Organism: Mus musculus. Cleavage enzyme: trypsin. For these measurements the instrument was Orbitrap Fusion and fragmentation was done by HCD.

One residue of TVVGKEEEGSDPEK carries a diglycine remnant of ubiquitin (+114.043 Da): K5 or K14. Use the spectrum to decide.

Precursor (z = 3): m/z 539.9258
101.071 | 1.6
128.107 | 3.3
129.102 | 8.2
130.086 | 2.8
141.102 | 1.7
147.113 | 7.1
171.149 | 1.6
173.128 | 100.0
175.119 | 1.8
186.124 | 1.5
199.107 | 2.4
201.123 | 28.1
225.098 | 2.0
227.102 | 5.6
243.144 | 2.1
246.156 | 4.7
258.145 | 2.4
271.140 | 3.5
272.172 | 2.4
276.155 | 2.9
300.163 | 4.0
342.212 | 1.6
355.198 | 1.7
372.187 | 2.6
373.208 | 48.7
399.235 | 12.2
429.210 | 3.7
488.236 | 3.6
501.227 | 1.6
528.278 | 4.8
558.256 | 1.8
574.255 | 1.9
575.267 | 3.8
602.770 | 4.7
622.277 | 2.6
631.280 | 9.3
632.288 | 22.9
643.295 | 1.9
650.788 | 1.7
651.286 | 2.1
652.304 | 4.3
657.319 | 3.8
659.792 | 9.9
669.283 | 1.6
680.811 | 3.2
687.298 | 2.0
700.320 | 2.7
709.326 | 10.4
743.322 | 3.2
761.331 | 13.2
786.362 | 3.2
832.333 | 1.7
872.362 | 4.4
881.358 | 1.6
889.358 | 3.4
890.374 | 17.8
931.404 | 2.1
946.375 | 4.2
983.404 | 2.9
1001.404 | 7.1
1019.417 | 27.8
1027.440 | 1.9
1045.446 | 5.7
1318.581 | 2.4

Ion evidence (y3 at 373.208, y6 at 632.288 and y9 at 1019.417) fits K5, not K14. K5 is the site: TVVGK(+114.04)EEEGSDPEK.

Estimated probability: 0.99
Fragment annotation: 147.113 y1; 276.155 y2; 373.208 y3; 488.236 y4; 575.267 y5; 632.288 y6; 761.331 y7; 890.374 y8; 1019.417 y9; 631.280 y10²⁺; 1318.581 y11; 659.792 y11²⁺; 709.326 y12²⁺; 201.123 b2; 129.102 y1-H2O; 130.086 y1-NH3; 258.145 y2-H2O; 355.198 y3-H2O; 743.322 y7-H2O; 872.362 y8-H2O; 1001.404 y9-H2O; 622.277 y10-H2O²⁺; 650.788 y11-H2O²⁺; 700.320 y12-H2O²⁺; 173.128 a2; 199.107 int PE-CO; 227.102 int PE; 372.187 int K(+114.04)E; 399.235 int VGK(+114.04); 429.210 int GK(+114.04)E; 501.227 int K(+114.04)EE; 528.278 int VGK(+114.04)E; 558.256 int GK(+114.04)EE; 651.286 y11-H2O²⁺+i